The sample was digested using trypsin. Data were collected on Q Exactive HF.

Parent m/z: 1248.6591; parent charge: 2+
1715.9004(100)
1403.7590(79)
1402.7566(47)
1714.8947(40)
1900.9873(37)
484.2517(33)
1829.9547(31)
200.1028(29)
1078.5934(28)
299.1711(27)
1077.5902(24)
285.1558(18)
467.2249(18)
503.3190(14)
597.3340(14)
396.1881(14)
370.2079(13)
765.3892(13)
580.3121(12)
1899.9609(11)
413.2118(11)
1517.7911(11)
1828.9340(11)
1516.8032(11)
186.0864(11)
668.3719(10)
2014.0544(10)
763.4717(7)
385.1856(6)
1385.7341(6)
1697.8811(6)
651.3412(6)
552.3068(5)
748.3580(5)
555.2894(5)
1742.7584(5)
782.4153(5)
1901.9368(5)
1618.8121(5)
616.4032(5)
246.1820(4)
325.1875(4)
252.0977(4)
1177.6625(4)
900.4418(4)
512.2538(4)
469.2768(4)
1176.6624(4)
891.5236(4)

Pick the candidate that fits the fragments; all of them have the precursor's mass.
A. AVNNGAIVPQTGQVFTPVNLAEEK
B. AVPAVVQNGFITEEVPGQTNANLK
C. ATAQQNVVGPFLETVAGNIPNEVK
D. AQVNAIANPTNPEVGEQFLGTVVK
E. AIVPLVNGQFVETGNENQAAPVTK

Option D.

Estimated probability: 99%
Ions assigned:
1403.7590 → y13 isotope
1402.7566 → y13
1714.8947 → y16
484.2517 → b5
200.1028 → b2
1078.5934 → y10 isotope
299.1711 → b3
1077.5902 → y10
285.1558 → VNA internal
467.2249 → b5-NH3
503.3190 → y5
597.3340 → b6
396.1881 → b4-NH3
370.2079 → NAIA internal
765.3892 → b8-NH3
580.3121 → b6-NH3
413.2118 → b4
1828.9340 → y17
1516.8032 → y14
186.0864 → NA internal
668.3719 → b7
763.4717 → y7
1385.7341 → y13-NH3
1697.8811 → y16-NH3
651.3412 → b7-NH3
782.4153 → b8
616.4032 → y6
246.1820 → y2
1177.6625 → y11 isotope
1176.6624 → y11
891.5236 → y8